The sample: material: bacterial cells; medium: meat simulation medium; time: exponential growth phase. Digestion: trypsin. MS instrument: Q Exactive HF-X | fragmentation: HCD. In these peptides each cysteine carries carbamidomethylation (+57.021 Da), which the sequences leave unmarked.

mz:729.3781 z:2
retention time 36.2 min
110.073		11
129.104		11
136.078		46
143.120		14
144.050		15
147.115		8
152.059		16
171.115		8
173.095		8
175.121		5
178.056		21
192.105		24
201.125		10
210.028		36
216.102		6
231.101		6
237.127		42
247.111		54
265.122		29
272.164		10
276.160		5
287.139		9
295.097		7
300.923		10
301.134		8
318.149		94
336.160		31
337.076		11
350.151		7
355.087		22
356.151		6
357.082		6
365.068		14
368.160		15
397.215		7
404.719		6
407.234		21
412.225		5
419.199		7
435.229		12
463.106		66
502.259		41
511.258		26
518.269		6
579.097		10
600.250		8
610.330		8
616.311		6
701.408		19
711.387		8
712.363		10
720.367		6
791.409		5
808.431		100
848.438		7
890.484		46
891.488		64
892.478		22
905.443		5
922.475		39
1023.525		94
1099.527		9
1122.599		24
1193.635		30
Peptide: YTAVTNPTVNSYK, 99%
Elemental formula: C65H100N16O22; Monoisotopic mass: 1456.7198 Da; Backbone bonds with an ion: 9 of 12; From protein: Glutamine synthetase (glnA, A0A1D2LWE1); Taxon: Brochothrix thermosphacta; Termini: one end was not made by the enzyme; Residues the ladder does not order: Y1-T2, P7-T8, S11-Y12
Assignments: y1 at 147.115, y3 at 397.215, y4 at 511.258, y5 at 610.330, y7 at 808.431, y7²⁺ at 404.719, y8 at 922.475, y9 at 1023.525, y10 at 1122.599, y11 at 1193.635, b2 at 265.122, b3 at 336.160, b4 at 435.229, y1-H2O at 129.104, y7-NH3 at 791.409, y8-NH3 at 905.443, b2-H2O at 247.111, b3-H2O at 318.149, b5-H2O at 518.269, a2 at 237.127, a4 at 407.234, precursor-H2O²⁺ at 720.367, internal AV-CO at 143.120, internal AV at 171.115, internal TA at 173.095, internal VT at 201.125, internal TN at 216.102, internal TAV at 272.164, internal VTNP at 412.225, Y immonium at 136.078